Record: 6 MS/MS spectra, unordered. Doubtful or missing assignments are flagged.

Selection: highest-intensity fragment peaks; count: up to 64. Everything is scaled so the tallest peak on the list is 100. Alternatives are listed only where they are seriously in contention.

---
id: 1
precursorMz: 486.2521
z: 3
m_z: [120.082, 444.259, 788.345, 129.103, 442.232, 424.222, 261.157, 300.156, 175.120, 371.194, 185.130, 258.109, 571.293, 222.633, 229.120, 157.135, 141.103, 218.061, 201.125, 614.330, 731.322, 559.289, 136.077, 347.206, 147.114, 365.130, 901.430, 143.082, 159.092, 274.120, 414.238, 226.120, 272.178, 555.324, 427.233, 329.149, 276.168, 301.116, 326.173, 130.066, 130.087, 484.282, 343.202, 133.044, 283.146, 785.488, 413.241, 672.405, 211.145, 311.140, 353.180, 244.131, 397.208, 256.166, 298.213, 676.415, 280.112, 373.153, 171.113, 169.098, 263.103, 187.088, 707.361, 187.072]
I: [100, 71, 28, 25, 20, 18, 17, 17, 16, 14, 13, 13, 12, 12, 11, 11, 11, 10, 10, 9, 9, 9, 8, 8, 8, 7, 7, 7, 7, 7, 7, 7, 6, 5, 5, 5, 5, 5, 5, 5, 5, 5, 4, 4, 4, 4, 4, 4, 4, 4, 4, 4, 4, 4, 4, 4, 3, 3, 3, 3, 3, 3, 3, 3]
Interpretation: AADLALLGC[+57.0215]FYNK as its M+1 isotope - 99%
Elemental formula: C66H102N16O19S | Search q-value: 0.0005 | Neutral mass: 1455.734 Da (M+1 peak)
Marked peaks: 120.082 (imm. F) | 788.345 (y6) | 129.103 (y1-H2O) | 442.232 (b5) | 424.222 (y3) | 261.157 (y2) | 300.156 (int(ADL)) | 371.194 (b4) | 185.130 (int(LA)) | 258.109 (b3) | 571.293 (y4) | 229.120 (int(DL)) | 157.135 (int(LA-CO)) | 218.061 (int(GC[+57.0215])) | 201.125 (int(DL-CO)) | 731.322 (y5) | 136.077 (imm. Y) | 147.114 (y1) | 365.130 (int(GC[+57.0215]F)) | 901.430 (y7) | 143.082 (b2) | 414.238 (a5) | 130.087 (y1-NH3) | 343.202 (a4) | 133.044 (imm. C(cam)) | 283.146 (int(FY-CO)) | 413.241 (int(DLAL)) | 311.140 (int(FY)) | 353.180 (b4-H2O) | 244.131 (y2-NH3) | 298.213 (int(LAL)) | 171.113 (int(LG)) | 187.072 (int(AD))

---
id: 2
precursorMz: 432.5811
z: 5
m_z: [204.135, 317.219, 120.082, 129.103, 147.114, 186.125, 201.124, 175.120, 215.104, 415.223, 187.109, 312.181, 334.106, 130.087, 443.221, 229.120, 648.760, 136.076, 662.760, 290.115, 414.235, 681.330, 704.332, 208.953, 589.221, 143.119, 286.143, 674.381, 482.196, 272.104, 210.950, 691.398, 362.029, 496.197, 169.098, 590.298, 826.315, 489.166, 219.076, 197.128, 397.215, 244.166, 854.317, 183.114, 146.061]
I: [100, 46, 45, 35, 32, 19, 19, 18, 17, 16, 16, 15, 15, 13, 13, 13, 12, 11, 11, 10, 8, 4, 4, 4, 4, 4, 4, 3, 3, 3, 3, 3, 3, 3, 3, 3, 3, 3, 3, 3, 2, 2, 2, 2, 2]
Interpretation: C[+39.9949]AHHNNHHEGFMNFMHR - 70% or none of these - 30%
Neutral mass: 2157.869 Da
Marked peaks: 120.082 (imm. F) | 175.120 (y1) | 312.181 (y2) | 443.221 (y3) | 662.760 (b11++) | 704.332 (y5) | 589.221 (b10++) | 496.197 (b8++) | 590.298 (y4) | 489.166 (b4) | 854.317 (b7)

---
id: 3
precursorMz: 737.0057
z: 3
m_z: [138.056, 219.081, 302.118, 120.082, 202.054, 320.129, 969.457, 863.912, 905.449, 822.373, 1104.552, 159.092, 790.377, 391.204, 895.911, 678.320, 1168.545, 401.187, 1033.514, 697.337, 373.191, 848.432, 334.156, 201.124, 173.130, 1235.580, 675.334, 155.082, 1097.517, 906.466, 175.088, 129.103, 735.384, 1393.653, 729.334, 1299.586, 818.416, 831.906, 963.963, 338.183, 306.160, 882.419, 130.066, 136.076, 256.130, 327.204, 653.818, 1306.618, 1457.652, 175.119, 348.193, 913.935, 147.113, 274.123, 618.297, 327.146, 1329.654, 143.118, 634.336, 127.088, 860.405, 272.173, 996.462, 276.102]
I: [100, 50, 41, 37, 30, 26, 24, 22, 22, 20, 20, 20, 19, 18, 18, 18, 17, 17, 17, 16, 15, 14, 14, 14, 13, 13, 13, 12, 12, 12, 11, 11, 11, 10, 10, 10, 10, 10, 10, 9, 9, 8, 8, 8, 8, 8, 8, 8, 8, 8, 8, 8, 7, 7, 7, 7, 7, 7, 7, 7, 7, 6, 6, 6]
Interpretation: AM[+15.9949]TVFWSAMAQSMTSRPM[+31.9898]K - 45% or AM[+15.9949]TVFWSAMAQSM[+31.9898]TSRPMK - 40% or none of these - 15%
Same sequence; the site is what is uncertain.
Neutral mass: 2207.995 Da
Marked peaks, assuming the first: 219.081 (b2) | 302.118 (b3-H2O) | 120.082 (imm. F) | 320.129 (b3) | 969.457 (y8) | 822.373 (y14++) | 159.092 (imm. W) | 895.911 (y15++) | 1168.545 (y10) | 401.187 (b4-H2O) | 155.082 (b2-CH4SO) | 1097.517 (y9) | 129.103 (y1-H2O) | 729.334 (y13++) | 1299.586 (y11) | 882.419 (y7) | 256.130 (b3-CH4SO) | 1457.652 (y13) | 348.193 (int(TVF)) | 147.113 (y1) | 274.123 (int(AMA))

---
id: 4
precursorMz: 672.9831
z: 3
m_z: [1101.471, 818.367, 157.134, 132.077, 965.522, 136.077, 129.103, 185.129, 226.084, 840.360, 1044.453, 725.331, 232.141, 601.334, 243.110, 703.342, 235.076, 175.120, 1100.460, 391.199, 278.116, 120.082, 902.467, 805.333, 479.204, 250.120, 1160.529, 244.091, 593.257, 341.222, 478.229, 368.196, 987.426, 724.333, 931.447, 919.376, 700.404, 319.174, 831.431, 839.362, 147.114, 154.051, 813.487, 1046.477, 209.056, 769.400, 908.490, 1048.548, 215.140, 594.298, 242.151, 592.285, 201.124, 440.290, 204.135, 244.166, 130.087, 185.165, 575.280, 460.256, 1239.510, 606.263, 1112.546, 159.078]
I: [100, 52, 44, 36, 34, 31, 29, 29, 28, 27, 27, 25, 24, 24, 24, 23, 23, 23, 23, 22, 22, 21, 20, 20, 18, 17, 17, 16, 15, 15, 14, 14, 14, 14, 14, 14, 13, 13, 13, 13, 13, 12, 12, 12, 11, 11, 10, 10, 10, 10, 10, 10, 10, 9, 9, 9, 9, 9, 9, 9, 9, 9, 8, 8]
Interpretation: ASGDYAIVIAHNPDN[+0.9840]DTSR - 80% or none of these - 20%
Neutral mass: 2015.927 Da
Marked peaks: 136.077 (imm. Y) | 175.120 (y1) | 805.333 (y7) | 593.257 (y5) | 478.229 (y4) | 919.376 (y8) | 159.078 (b2)

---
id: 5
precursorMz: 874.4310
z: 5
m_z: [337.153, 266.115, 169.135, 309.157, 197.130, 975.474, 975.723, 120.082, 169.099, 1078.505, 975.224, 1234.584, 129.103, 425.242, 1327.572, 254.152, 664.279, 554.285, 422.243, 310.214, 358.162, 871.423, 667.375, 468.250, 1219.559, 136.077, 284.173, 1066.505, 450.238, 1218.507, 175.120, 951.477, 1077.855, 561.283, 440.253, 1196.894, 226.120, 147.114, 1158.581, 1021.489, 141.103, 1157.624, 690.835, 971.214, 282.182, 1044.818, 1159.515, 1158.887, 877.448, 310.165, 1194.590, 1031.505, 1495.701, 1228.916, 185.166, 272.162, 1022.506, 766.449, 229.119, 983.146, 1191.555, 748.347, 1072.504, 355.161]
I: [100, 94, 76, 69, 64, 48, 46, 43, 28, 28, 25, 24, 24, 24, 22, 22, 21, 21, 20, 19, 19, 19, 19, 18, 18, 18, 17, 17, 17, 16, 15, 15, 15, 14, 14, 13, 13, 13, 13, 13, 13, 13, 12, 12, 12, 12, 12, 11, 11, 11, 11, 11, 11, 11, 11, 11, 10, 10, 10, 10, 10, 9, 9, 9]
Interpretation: EGPALPVLDEIVADEKNHGTYDFIFVDADKDNYINYHK as its M+3 isotope - 65% or EGPALPVLDEIVADEKN[+0.9840]HGTYDFIFVDADKDNYINYHK as its M+2 isotope - 20%
Deamidation and a 13C precursor both add about 1 Da.
Neutral mass: 4367.119 Da (M+3 peak)
Marked peaks, assuming the first: 337.153 (b4-H2O) | 266.115 (b3-H2O) | 120.082 (imm. F) | 1234.584 (y31+++) | 129.103 (y1-H2O) | 425.242 (int(PVLD)) | 554.285 (int(PVLDE)) | 310.214 (int(LPV)) | 358.162 (int(LDE)) | 871.423 (y14++) | 667.375 (int(PVLDEI)) | 468.250 (b5) | 1219.559 (y20++) | 136.077 (imm. Y) | 284.173 (y2) | 1066.505 (y8) | 450.238 (b5-H2O) | 951.477 (y7) | 1077.855 (y27+++) | 561.283 (y4) | 440.253 (a5) | 1196.894 (y30+++) | 226.120 (int(GPA)) | 147.114 (y1) | 690.835 (y11++) | 282.182 (int(PAL)) | 1044.818 (y26+++) | 1194.590 (y9) | 1495.701 (y12) | 748.347 (y12++) | 355.161 (b4)

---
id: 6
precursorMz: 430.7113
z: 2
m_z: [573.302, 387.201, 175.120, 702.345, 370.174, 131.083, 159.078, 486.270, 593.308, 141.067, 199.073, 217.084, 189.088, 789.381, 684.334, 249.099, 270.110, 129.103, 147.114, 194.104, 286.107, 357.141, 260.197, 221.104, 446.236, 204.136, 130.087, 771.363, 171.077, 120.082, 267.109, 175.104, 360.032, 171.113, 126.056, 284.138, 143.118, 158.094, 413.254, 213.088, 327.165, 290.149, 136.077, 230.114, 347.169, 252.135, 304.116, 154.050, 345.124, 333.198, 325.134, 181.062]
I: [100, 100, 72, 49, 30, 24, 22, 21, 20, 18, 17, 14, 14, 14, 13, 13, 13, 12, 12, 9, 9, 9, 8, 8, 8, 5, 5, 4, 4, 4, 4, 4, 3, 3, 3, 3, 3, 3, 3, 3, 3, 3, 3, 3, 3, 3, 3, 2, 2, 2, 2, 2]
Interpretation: ASESVPDR - 99%
Elemental formula: C34H57N11O15 | Precursor mass error: +5.2 ppm | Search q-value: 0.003 | Neutral mass: 859.408 Da
Marked peaks: 573.302 (y5) | 387.201 (y3) | 175.120 (y1) | 702.345 (y6) | 370.174 (y3-NH3) | 131.083 (a2) | 159.078 (b2) | 486.270 (y4) | 141.067 (b2-H2O) | 199.073 (int(SE-H2O)) | 217.084 (int(SE)) | 189.088 (int(SE-CO)) | 789.381 (y7) | 684.334 (y6-H2O) | 270.110 (b3-H2O) | 286.107 (int(SES-H2O)) | 357.141 (b4-H2O) | 771.363 (y7-H2O) | 158.094 (y1-NH3) | 213.088 (int(PD)) | 290.149 (y2) | 304.116 (int(SES))

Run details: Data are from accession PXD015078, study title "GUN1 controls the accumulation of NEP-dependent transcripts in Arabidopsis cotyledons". Species of origin: Arabidopsis thaliana. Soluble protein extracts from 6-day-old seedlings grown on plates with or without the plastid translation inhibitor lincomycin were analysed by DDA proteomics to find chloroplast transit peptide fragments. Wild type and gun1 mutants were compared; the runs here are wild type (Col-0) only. Proteins were subjected to digestion with trypsin. Instrument = Q Exactive.